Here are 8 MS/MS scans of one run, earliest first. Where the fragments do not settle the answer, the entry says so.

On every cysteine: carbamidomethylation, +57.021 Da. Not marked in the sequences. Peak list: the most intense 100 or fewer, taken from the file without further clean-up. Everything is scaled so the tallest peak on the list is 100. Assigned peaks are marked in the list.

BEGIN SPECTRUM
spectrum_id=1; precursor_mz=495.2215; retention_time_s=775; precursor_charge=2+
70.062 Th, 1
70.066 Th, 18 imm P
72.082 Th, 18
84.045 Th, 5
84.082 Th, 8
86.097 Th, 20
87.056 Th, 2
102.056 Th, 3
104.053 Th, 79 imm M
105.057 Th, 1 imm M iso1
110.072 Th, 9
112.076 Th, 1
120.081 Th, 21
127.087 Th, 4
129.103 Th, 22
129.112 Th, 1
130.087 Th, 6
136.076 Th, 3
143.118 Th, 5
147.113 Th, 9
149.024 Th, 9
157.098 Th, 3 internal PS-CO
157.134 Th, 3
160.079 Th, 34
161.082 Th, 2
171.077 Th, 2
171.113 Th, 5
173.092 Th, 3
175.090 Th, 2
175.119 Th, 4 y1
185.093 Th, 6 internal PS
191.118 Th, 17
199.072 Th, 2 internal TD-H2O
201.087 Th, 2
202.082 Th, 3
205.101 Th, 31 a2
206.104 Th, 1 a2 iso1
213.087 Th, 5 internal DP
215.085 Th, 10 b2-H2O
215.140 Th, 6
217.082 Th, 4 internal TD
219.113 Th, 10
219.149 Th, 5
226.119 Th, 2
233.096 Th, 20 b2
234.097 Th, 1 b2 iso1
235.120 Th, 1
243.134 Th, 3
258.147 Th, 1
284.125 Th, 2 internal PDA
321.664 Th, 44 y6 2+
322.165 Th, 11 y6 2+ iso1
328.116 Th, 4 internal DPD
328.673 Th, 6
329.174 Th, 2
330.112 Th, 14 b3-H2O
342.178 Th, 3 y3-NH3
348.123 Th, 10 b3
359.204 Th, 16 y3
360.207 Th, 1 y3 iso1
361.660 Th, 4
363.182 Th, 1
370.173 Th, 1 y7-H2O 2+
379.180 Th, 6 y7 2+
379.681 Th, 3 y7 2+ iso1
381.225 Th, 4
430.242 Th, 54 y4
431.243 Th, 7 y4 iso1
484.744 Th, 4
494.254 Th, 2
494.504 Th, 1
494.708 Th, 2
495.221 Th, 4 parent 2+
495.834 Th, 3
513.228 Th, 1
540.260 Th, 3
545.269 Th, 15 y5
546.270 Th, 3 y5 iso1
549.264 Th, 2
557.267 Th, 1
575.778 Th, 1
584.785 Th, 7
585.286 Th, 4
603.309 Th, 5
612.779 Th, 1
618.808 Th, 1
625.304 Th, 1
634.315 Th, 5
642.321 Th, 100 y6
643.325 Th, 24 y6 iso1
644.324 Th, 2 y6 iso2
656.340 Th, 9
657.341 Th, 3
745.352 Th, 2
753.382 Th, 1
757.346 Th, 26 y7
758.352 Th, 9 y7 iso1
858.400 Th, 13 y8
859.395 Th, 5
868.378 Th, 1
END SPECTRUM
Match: MTDPDAPSR, 0.99
Source protein: Uncharacterized protein (NEZAVI_LOCUS12826, A0A9P0MUY2); Protein positions: 83-91; Taxon: Nezara viridula; Specificity: one end was not made by the enzyme; Order not shown by the fragments: P7-S8

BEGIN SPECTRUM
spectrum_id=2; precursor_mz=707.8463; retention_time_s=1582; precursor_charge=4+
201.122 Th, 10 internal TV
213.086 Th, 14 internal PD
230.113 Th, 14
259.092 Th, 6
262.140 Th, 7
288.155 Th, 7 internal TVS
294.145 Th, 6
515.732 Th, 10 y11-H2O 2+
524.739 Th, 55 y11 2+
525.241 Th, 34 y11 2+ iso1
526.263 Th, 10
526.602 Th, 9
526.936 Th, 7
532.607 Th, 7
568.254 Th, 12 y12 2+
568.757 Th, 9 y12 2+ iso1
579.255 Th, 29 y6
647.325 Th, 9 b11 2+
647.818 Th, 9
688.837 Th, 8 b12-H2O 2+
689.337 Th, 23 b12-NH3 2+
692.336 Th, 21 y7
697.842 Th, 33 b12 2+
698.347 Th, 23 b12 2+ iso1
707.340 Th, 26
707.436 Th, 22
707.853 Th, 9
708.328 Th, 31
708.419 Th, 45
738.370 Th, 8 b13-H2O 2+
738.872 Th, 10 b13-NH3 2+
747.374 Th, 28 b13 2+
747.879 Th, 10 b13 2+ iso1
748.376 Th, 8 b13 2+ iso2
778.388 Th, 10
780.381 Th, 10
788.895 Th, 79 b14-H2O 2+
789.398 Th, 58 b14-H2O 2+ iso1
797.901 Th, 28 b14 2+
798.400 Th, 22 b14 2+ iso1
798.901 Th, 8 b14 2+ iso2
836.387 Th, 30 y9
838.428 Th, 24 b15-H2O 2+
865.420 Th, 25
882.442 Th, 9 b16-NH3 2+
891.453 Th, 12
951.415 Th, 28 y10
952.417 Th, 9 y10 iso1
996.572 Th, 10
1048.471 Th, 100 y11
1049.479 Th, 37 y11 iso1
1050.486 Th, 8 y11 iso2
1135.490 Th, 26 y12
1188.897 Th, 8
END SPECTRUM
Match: INHN[+0.9840]KHTGYLNTVTVSPDGSLCASGGK, 0.30; IN[+0.9840]HNKHTGYLNTVTVSPDGSLCASGGK, 0.30; INHNKHTGYLN[+0.9840]TVTVSPDGSLCASGGK, 0.25
Source protein: Small ribosomal subunit protein RACK1 (NEZAVI_LOCUS9670, A0A9P0HEB6); Protein positions: 186-212; Taxon: Nezara viridula

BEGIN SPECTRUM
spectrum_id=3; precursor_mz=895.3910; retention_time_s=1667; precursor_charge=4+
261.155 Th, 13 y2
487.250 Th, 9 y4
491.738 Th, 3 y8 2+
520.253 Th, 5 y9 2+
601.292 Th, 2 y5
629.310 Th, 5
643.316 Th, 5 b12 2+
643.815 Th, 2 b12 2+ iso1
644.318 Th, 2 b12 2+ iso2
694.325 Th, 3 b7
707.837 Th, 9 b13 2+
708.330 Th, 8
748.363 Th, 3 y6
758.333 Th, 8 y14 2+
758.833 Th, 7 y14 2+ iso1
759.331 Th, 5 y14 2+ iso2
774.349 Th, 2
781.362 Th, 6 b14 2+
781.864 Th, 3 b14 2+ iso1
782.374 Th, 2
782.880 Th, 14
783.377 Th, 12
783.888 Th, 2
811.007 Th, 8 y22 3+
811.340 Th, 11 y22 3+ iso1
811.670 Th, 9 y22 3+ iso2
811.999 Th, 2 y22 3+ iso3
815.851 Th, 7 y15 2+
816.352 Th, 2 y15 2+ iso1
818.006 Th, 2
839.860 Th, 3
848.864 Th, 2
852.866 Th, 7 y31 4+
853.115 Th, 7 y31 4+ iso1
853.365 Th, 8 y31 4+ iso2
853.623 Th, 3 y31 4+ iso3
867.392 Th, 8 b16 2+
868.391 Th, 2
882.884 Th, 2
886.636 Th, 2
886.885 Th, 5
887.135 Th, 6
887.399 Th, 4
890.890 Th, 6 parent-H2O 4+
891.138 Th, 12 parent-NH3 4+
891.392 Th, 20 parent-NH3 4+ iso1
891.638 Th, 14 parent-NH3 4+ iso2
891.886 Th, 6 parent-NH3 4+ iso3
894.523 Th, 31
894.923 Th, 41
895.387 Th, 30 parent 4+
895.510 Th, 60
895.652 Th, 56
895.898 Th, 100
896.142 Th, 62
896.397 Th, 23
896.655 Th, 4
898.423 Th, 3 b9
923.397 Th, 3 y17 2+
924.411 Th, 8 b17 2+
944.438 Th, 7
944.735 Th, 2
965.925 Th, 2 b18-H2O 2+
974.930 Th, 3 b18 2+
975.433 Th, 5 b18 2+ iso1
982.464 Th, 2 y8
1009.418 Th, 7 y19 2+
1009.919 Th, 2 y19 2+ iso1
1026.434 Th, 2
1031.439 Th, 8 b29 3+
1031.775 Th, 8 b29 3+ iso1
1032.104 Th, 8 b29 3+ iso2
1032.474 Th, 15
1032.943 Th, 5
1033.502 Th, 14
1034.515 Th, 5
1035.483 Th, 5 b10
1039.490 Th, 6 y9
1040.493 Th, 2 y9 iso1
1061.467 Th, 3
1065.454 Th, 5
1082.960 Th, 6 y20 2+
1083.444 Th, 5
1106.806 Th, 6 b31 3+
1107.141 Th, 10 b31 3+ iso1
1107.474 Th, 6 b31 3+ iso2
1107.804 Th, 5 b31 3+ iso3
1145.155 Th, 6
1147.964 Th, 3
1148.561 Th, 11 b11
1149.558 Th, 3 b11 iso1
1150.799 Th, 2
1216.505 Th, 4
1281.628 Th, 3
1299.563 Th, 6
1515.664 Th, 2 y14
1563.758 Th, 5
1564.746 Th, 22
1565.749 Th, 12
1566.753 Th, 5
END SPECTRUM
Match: GLSQGNHGFHIHEFGDNTN[+0.9840]GCTSAGPHFNPENK, 0.98
Source protein: Superoxide dismutase [Cu-Zn] (NEZAVI_LOCUS10670, A0A9P0HH54); Protein positions: 37-69; Taxon: Nezara viridula; Order not shown by the fragments: G1-L2, S3-H7, G8-F9, G15-D16, G20-A24, P26-H27, P30-E31, N32-K33

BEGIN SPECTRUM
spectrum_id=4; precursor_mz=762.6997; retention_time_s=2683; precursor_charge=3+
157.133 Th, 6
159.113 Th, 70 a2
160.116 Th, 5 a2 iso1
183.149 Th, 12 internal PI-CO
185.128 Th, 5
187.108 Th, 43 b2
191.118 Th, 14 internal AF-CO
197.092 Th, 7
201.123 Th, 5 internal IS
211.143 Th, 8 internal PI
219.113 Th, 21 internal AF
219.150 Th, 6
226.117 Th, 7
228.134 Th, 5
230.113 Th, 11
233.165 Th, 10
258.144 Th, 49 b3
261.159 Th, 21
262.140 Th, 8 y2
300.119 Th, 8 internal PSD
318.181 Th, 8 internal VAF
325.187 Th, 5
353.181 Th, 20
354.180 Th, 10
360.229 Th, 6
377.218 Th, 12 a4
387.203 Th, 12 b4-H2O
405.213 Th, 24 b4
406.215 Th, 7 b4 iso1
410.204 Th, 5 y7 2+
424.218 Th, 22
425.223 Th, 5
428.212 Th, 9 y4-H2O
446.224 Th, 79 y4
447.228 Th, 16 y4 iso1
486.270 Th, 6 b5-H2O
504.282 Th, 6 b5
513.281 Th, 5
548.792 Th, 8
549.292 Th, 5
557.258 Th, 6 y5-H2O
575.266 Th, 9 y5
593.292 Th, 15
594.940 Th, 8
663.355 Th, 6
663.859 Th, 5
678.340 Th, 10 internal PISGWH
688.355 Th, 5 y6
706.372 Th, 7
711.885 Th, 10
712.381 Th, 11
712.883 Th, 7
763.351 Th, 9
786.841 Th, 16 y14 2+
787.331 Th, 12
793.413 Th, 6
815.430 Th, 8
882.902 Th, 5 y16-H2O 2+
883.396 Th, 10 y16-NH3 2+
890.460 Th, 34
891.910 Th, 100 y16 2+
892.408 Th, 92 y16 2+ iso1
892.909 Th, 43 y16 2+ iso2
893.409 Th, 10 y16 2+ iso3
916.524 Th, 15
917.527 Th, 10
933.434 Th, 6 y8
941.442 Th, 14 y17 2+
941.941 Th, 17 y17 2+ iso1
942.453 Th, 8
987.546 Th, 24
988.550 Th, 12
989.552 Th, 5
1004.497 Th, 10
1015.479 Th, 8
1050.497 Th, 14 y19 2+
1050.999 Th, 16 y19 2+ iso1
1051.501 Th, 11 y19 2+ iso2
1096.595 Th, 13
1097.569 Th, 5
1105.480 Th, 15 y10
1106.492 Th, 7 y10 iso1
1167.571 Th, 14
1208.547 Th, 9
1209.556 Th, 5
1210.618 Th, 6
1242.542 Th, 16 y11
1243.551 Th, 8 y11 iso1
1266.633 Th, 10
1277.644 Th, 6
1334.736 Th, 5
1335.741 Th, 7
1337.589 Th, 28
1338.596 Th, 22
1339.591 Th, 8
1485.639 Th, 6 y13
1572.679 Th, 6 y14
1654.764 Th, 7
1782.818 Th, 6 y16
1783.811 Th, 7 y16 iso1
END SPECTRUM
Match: SVAFVPISGWHGDNMLEPSDK, 0.99
Specificity: one end was not made by the enzyme; Order not shown by the fragments: S1-V2, P6-I7, G9-W10, G12-D13, P18-S19, D20-K21

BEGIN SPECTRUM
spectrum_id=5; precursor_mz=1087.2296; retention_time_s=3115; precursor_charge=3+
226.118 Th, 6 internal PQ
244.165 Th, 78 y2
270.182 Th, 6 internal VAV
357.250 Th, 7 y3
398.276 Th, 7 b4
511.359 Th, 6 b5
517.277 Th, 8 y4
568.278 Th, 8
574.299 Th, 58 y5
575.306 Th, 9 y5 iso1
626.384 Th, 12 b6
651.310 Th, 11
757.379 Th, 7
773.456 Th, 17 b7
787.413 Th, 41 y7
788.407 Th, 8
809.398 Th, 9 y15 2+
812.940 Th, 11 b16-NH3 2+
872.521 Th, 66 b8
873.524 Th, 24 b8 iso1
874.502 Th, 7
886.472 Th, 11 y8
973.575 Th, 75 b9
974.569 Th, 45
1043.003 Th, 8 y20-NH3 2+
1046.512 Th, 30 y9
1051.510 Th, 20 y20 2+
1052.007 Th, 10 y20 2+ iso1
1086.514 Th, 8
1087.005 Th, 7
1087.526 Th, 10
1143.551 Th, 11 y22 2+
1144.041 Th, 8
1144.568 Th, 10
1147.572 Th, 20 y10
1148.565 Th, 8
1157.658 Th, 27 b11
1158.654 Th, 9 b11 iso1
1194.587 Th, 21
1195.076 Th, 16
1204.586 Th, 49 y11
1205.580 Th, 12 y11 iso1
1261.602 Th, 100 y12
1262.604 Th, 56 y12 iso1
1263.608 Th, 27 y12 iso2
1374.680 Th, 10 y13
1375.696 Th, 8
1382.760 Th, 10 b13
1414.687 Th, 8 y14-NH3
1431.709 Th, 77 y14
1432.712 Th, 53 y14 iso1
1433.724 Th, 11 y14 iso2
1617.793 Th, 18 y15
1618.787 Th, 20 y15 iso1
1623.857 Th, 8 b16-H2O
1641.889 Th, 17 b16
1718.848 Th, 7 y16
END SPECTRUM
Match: KVAVLDFVTPSPQGTTWGLGGTCVNVGCIPK at M+1, 0.99
Source protein: thioredoxin-disulfide reductase (NADPH) (NEZAVI_LOCUS10906, A0A9P0MR66); Protein positions: 73-103; Taxon: Nezara viridula; Order not shown by the fragments: K1-V4, P10-S11, P12-Q13, G14-T15, N25-V26, P30-K31

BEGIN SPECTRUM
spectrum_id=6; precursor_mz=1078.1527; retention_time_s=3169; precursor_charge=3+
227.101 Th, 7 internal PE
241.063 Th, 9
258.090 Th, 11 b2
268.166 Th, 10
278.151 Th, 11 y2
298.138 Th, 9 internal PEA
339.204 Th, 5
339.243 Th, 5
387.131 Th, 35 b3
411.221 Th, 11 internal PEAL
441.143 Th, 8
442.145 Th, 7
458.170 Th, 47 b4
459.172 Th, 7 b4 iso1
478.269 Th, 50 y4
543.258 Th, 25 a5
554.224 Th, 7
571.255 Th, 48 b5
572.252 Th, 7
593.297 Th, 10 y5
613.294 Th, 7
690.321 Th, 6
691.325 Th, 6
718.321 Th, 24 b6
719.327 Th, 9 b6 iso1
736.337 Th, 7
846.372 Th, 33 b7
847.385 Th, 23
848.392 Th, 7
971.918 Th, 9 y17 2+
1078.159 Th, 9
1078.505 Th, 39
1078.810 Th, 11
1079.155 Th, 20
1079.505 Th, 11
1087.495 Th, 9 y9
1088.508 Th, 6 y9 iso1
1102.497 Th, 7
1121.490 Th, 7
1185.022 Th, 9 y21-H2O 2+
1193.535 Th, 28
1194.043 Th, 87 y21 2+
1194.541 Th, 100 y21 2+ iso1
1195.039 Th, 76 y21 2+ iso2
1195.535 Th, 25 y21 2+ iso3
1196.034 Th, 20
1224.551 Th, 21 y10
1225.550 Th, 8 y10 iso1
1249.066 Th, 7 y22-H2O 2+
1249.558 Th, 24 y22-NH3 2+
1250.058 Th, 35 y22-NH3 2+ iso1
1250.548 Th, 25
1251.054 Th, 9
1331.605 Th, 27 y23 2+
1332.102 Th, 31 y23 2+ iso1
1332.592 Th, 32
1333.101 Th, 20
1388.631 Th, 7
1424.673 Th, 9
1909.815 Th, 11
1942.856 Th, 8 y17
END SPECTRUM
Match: CPEALFQPSFLGMEACGIHETTYN[+0.9840]SIMK, 0.90
Source protein: Actin (NEZAVI_LOCUS2516, A0A9P0EAR5); Protein positions: 258-285; Taxon: Nezara viridula; Order not shown by the fragments: C1-P2, P8-L11, G12-I18, E20-Y23, S25-I26, M27-K28

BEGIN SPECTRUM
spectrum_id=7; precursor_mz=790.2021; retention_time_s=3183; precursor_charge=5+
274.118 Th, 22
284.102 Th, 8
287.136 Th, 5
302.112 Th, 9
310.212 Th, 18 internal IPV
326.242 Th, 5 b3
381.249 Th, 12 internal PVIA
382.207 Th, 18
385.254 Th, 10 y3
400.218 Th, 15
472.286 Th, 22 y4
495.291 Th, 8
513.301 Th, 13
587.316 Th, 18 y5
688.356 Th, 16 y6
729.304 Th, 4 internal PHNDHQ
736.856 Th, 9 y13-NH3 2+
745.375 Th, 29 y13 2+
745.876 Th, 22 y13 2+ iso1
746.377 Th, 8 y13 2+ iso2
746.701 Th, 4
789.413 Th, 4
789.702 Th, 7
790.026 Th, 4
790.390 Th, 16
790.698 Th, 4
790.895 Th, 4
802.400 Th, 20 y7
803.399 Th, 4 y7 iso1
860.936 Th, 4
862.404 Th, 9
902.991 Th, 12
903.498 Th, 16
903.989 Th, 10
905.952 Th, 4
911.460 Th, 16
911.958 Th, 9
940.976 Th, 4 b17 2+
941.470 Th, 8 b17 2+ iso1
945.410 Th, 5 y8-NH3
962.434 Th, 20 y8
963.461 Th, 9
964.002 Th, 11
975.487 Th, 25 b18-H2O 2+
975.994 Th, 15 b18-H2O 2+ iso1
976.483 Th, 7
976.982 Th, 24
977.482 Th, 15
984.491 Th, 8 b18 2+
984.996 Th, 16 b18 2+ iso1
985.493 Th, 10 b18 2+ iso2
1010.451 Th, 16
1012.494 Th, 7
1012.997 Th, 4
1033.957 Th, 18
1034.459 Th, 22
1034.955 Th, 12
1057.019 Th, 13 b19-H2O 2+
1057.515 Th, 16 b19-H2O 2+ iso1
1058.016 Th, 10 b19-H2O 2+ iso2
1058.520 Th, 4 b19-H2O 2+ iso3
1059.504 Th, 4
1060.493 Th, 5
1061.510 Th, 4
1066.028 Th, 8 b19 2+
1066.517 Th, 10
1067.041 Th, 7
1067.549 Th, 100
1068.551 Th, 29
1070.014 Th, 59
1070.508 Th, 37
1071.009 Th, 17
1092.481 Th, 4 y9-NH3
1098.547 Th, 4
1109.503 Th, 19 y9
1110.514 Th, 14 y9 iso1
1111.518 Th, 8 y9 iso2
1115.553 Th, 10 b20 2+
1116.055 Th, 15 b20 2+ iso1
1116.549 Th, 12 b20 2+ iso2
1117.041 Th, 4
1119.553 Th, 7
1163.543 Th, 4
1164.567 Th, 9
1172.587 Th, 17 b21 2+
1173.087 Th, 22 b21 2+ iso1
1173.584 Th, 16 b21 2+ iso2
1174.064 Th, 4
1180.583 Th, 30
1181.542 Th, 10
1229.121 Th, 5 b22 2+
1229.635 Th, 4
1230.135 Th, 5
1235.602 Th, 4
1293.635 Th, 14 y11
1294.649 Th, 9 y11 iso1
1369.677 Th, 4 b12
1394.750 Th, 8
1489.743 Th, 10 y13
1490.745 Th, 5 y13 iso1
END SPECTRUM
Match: LLVVTDPHNDHQPITEASYVNIPVIAFCNTDSPLR at M+1, 0.99
Source protein: Small ribosomal subunit protein uS2 (NEZAVI_LOCUS2155, A0A9P0H343); Protein positions: 121-155; Taxon: Nezara viridula; Order not shown by the fragments: L1-V3, V4-Q12, P13-A17, P23-V24, I25-A26, P33-R35

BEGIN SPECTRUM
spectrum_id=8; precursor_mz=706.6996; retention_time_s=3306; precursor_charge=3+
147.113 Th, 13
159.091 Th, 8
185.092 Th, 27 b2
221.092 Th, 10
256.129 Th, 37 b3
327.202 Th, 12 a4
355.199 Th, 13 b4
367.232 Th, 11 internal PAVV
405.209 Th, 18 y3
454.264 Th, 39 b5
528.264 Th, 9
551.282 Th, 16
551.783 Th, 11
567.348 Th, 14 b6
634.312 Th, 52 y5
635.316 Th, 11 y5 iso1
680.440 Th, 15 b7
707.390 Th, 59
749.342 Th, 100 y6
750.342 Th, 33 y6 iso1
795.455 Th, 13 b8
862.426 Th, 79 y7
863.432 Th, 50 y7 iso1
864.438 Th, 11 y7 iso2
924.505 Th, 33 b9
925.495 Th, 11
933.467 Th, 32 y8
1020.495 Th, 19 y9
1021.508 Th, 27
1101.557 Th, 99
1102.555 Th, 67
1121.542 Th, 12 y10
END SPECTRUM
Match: SPAVVLLDEATSALDTQTER at M+2, 0.99
Source protein: ATP-binding cassette sub-family B member 6 (NEZAVI_LOCUS8648, A0A9P0HBB7); Protein positions: 733-752; Taxon: Nezara viridula; Order not shown by the fragments: S1-P2, T16-Q17, T18-R20

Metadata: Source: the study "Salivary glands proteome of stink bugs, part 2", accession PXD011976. The biological material was derived from Nezara viridula. Experimental condition: material: salivary glands; sex and stage: mature female; extract: soluble protein extract, trypsin digest. Peptides were produced with trypsin as the protease. The spectra were recorded on Q Exactive Plus.